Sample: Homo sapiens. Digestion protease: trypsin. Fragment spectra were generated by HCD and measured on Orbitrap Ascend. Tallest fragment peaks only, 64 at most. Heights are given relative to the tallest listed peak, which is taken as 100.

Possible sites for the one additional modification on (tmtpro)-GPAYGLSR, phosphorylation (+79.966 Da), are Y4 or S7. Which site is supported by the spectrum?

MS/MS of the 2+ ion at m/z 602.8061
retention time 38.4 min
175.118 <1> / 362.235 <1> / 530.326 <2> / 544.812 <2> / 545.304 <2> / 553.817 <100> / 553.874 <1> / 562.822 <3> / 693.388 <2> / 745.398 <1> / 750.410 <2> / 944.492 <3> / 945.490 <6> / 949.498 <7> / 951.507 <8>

What is seen for b4 at 693.388 and b5 at 750.410 fits S7 and does not fit Y4. It sits on S7: (tmtpro)-GPAYGLS(ph)R.

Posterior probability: 99%
Fragment annotation:
175.12 → y1
362.24 → b1
530.33 → b3
693.39 → b4
750.41 → b5
745.40 → y7-H3PO4
553.82 → p-H3PO4(2+)